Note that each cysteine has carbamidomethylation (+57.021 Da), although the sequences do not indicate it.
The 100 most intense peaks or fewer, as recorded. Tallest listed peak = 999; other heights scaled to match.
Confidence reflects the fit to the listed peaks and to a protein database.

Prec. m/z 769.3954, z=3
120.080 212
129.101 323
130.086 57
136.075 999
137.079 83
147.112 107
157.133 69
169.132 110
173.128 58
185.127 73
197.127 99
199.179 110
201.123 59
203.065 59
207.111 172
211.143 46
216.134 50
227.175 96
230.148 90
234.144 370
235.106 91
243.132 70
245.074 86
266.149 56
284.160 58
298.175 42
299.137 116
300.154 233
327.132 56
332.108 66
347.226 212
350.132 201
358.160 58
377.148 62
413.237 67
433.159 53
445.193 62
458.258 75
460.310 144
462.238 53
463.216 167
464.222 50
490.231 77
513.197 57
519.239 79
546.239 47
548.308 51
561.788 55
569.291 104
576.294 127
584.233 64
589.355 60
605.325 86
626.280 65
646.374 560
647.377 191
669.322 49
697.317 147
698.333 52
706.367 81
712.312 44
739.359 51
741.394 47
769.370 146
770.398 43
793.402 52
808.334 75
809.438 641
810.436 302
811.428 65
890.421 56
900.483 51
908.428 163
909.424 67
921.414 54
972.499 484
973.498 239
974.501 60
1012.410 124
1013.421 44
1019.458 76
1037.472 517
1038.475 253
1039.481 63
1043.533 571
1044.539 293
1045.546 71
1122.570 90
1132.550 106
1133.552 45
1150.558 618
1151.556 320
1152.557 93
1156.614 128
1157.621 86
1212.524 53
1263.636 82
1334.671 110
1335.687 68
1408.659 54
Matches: {"TKLDFTSDELIAYYGELISK": 0.99}
Calculated monoisotopic mass: 2305.1729 Da | Backbone bonds with an ion: 17 of 19 | Residues whose order the peaks leave open: T1-K2, L3-D4
Interpreted peaks: 120.080 is immonium F, 129.101 is y1-H2O, 130.086 is y1-NH3, 136.075 is immonium Y, 137.079 is immonium Y 13C, 147.112 is y1, 157.133 is int IA-CO, 173.128 is int IS-CO, 185.127 is int IA, 199.179 is int LI-CO, 201.123 is int IS, 203.065 is int SD, 207.111 is int AY-CO, 216.134 is y2-H2O, 227.175 is int LI, 230.148 is b2, 234.144 is y2, 235.106 is int AY, 243.132 is int EL, 245.074 is int DE, 299.137 is int YY-CO, 300.154 is int GEL, 327.132 is int YY, 332.108 is int SDE, 347.226 is y3, 350.132 is int YGE, 358.160 is int DEL, 413.237 is int GELI, 445.193 is int SDEL, 458.258 is b4, 460.310 is y4, 463.216 is int YGEL, 464.222 is int YGEL 13C, 513.197 is int YYGE, 519.239 is b9(2+), 589.355 is y5, 605.325 is b5, 646.374 is y6, 647.377 is y6 13C, 706.367 is b6, 793.402 is b7, 809.438 is y7, 810.436 is y7 13C, 890.421 is b8-H2O, 908.428 is b8, 909.424 is b8 13C, 972.499 is y8, 973.498 is y8 13C, 974.501 is y8 13C2, 1019.458 is b9-H2O, 1037.472 is b9, 1038.475 is b9 13C, 1039.481 is b9 13C2, 1043.533 is y9, 1044.539 is y9 13C, 1045.546 is y9 13C2, 1132.550 is b10-H2O, 1133.552 is b10-H2O 13C, 1150.558 is b10, 1151.556 is b10 13C, 1152.557 is b10 13C2, 1156.614 is y10, 1157.621 is y10 13C, 1263.636 is b11, 1334.671 is b12

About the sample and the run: Peptides were produced with trypsin as the protease. The measurements used Orbitrap Exploris 480 as the mass spectrometer and HCD for fragmentation.